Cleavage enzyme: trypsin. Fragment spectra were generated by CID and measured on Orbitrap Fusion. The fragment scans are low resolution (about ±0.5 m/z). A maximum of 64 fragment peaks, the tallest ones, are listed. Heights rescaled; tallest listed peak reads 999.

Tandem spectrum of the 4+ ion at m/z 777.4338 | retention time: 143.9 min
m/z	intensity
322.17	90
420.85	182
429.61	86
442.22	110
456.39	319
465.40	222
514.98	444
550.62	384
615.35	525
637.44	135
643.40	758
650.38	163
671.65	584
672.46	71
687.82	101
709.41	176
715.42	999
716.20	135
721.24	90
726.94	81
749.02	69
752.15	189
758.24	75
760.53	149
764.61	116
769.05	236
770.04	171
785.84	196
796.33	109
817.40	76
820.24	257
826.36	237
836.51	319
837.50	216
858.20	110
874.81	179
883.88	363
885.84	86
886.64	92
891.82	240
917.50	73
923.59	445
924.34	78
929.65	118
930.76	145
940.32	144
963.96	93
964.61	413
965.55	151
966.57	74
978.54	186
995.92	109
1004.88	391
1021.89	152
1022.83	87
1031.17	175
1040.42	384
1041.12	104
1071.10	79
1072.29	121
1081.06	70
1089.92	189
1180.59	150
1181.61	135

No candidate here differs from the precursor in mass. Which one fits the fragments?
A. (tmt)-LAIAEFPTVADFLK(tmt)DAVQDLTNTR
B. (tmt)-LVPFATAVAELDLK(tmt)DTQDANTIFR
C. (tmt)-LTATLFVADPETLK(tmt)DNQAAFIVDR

Option B. Matched fragment ions of the b and y series: 4 for A, 21 for B and 3 for C.

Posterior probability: 99%
Assigned peaks:
322.17 y2
442.22 b2
514.98 b8^2
650.38 y5
671.65 b11^2
726.94 y17^3
785.84 b13^2
826.36 y12^2
836.51 y7
837.50 y7 iso1
883.88 y13^2
929.65 b7
940.32 y14^2
963.96 b14^2
964.61 y8
965.55 y8 iso1
1004.88 y15^2
1021.89 b15^2
1040.42 y16^2
1072.29 b16^2
1089.92 y17^2
1180.59 y10
1181.61 y10 iso1